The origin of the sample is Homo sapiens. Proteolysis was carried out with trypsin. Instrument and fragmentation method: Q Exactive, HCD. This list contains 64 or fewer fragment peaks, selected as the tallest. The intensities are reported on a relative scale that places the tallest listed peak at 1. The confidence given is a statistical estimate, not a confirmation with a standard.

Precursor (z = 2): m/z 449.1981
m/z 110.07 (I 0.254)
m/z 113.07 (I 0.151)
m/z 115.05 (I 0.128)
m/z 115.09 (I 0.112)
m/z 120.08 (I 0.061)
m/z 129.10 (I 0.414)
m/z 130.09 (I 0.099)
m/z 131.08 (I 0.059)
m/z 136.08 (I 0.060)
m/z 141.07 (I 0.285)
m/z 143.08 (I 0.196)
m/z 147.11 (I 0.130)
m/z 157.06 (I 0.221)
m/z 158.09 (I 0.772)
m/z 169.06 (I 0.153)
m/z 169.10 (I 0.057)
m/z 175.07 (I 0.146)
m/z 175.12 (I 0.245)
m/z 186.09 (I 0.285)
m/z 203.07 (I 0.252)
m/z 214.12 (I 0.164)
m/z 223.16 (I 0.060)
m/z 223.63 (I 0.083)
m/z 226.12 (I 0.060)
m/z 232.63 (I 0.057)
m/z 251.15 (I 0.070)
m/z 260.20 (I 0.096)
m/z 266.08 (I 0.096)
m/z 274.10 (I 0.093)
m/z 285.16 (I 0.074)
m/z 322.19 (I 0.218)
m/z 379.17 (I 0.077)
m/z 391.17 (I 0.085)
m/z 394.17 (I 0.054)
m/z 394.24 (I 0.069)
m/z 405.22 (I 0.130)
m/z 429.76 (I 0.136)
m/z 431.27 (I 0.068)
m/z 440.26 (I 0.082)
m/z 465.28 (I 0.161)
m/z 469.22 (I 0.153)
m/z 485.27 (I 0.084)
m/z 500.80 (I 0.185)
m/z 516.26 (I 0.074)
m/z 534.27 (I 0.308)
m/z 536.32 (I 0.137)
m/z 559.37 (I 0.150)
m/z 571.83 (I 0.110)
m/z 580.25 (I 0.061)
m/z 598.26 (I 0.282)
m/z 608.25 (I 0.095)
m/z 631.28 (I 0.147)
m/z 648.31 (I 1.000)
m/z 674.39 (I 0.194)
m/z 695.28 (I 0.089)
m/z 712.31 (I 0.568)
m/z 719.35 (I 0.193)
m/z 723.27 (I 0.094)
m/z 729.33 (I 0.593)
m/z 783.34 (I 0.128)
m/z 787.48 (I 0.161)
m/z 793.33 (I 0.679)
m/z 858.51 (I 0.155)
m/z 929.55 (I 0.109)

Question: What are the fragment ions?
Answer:
120.08 → F immonium
158.09 → a(2)
169.06 → b(2)-NH3
175.12 → y(1)
186.09 → b(2)
322.19 → y(2)
405.22 → y(3)-CH4SO
469.22 → y(3)
534.27 → y(4)-CH4SO
580.25 → y(4)-H2O
598.26 → y(4)
648.31 → y(5)-CH4SO
695.28 → y(5)-NH3
712.31 → y(5)
719.35 → y(6)-CH4SO
723.27 → b(6)
783.34 → y(6)

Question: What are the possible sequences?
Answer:
#1 NANEM[Oxidation]FR 0.99

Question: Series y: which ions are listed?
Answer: y1, y2, y3, y4, y5 and y6.

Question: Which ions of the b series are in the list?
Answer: b2 and b6.

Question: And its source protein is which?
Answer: Cytoplasmic dynein 1 heavy chain 1 (DYNC1H1, Q14204), residues 577 to 583.